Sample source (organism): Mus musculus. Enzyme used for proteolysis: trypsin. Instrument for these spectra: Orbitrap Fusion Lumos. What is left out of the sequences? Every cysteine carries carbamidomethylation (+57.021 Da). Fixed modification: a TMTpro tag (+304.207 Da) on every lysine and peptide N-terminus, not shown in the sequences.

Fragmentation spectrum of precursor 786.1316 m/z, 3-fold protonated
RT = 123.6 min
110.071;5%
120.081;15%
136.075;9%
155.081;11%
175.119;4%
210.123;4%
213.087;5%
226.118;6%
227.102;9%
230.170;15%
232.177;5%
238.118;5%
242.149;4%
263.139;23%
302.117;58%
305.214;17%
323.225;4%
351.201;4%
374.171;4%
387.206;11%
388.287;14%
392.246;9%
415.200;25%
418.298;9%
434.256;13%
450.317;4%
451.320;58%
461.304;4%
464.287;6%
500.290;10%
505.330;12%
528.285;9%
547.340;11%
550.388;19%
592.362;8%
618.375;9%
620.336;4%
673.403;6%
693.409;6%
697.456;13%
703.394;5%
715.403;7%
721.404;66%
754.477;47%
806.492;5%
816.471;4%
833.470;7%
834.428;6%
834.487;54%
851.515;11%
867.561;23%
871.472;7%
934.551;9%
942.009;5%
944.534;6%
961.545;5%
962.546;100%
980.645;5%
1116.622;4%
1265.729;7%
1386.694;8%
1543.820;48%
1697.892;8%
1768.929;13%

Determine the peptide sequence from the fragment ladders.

The precursor appears at m/z 786.1316 with charge 3+; its neutral mass is 2355.373 Da.

In the y series, reading runs from the C-terminus and begins at water plus a proton (19.018):
y1 451.320: +432.302 = K(+304.21)
y2 550.388: +99.068 = V
y3 697.456: +147.068 = F
y4 754.477: +57.021 = G
y5 867.561: +113.084 = L/I
y6 980.645: +113.084 = L/I
From the last y ion to the intact peptide (MH+): 1375.74 = a gap that this step does not resolve

b ladder, starting at 1.007 for a proton, read from the N-terminus:
b1 392.246: +391.239 = S with the terminal +304.21
b2 505.330: +113.084 = L/I
b3 592.362: +87.032 = S
b4 721.404: +129.042 = E
b5 834.487: +113.083 = L/I
b6 962.546: +128.059 = Q
b8 1116.622: +154.076 = maybe G + P; order not shown

Joining the ladders at b 1116.622 and y 980.645: 260.12 = maybe L/I + M(+15.99), or P + Y; order not shown

Together the steps give SLSELQ(154.076 Da)(260.12 Da)LLGFVK, with each open stretch written as its mass. I and L are not distinguished.

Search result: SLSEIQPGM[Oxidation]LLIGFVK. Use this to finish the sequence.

PG weighs 154.074, for the gap of 154.076.
M[Oxidation]L weighs 260.119, for the gap of 260.12.
Its calculated mass is 2355.373 Da, and the precursor gives 2355.373.

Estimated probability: 99%
Peak identities: immonium F = 120.08, internal PG = 155.08, internal QP = 226.12, internal IQ = 242.15, internal PGM[Oxidation] = 302.12, tag ion = 305.21, b1 = 392.25, internal PGM[Oxidation]L = 415.20, y1 = 451.32, b2 = 505.33, internal PGM[Oxidation]LL = 528.29, y2 = 550.39, b3 = 592.36, a4 = 693.41, y3 = 697.46, b4-H2O = 703.39, b4 = 721.40, y4 = 754.48, a5 = 806.49, b5-H2O = 816.47, b5 = 834.49, y5 = 867.56, a6 = 934.55, b6-H2O = 944.53, b6 = 962.55, y6 = 980.65, b8 = 1116.62